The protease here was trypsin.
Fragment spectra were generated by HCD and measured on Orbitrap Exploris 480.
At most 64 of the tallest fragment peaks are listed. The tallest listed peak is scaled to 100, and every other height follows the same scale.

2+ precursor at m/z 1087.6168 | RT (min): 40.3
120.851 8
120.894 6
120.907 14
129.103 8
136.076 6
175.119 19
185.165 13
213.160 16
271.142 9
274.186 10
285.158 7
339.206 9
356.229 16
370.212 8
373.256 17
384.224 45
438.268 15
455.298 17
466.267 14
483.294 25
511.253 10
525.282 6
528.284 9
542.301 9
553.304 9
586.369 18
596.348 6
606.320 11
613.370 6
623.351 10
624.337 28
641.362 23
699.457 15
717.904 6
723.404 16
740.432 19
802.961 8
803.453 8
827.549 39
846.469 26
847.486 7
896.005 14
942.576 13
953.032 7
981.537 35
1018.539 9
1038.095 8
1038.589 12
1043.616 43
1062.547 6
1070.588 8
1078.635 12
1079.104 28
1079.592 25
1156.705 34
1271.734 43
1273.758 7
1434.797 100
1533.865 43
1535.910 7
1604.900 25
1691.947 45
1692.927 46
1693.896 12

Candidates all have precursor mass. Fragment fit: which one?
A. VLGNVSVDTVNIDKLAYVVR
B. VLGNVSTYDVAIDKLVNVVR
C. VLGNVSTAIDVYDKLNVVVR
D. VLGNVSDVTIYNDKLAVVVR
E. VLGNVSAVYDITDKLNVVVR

Answer: E

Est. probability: 0.99
Identified fragments: 136.076 imm. Y, 175.119 y1, 185.165 a2, 213.160 b2, 271.142 int(GNV), 274.186 y2, 285.158 int(LGN), 356.229 y3-17, 373.256 y3, 384.224 b4, 455.298 y4-17, 466.267 b5-17, 483.294 b5, 553.304 b6-17, 586.369 y5, 613.370 a7, 623.351 b7-18, 624.337 b7-17, 641.362 b7, 699.457 y6, 717.904 y12^2, 723.404 b8-17, 740.432 b8, 802.961 y14^2, 827.549 y7, 846.469 y15^2, 896.005 y16^2, 942.576 y8, 953.032 y17^2, 981.537 y18^2, 1043.616 y9, 1079.104 p-17^2, 1156.705 y10, 1271.734 y11, 1434.797 y12, 1533.865 y13, 1604.900 y14, 1691.947 y15